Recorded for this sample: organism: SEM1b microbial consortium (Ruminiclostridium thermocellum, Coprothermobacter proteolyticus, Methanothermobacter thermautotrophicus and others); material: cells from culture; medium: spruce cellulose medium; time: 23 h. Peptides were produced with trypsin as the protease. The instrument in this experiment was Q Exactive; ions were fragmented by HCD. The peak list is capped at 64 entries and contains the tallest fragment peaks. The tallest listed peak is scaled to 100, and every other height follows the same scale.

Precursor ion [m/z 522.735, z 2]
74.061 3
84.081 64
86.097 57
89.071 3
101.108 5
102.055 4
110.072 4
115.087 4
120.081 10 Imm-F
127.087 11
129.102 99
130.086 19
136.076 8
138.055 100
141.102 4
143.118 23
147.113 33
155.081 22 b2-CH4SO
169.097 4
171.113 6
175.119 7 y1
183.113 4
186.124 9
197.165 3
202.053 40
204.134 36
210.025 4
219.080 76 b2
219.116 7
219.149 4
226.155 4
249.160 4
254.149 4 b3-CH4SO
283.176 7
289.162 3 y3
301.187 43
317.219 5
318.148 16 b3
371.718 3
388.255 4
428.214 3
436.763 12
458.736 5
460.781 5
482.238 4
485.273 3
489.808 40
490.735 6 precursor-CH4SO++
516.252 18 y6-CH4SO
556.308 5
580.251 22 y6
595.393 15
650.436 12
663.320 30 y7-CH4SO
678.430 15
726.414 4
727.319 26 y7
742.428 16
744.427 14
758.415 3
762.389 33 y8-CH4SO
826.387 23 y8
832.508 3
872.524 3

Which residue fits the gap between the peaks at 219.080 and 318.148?
gap=99.068; residue=valine (V); residue mass=99.068

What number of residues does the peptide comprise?
Length: 10 residues.

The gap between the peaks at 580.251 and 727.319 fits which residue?
gap=147.068; residue=phenylalanine (F); residue mass=147.068

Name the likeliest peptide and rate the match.
AM[+15.9949]VFGSM[+15.9949]GGR (very high, 99%)

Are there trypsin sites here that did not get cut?
No.

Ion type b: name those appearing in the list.
b2 and b3.